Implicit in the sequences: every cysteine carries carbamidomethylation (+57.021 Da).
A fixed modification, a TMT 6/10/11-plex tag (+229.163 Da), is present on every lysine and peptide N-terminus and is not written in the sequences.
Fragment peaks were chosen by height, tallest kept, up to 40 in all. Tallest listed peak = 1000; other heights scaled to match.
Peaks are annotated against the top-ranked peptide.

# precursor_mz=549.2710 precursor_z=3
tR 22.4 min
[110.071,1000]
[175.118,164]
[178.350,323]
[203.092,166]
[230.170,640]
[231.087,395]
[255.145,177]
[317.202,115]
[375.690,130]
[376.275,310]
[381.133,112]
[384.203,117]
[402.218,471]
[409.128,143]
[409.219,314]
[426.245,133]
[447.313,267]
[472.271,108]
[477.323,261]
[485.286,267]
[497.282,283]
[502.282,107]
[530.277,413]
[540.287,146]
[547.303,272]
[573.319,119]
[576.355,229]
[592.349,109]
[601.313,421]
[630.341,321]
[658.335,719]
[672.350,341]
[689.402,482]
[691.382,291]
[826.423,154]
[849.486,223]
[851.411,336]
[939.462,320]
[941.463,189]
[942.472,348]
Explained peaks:
y1 +K 376.28
y2 +A 447.31
y3 +E 576.36
y4 +D 691.38
y5 +C 851.41
b2 +GD 402.22
b3 +Q 530.28
b4 +Q 658.34
b2-H2O 384.20
a3 502.28
a4 630.34
immonium H 110.07
tag ion 230.17
Peptide: GDQQHCDEAK
Reliability: 0.99
Formula: C61[13C]8H110N18[15N]2O24S | Calculated monoisotopic mass: 1644.7932 Da | Intensity explained: 46%

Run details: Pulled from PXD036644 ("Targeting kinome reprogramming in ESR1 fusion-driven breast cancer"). Species in the dataset: Homo sapiens and Mus musculus. The sample: material: patient-derived xenograft tumor; clinical group: ER-positive breast cancer; fraction: 05. Cleaved with trypsin. These are HCD spectra acquired on LTQ Orbitrap.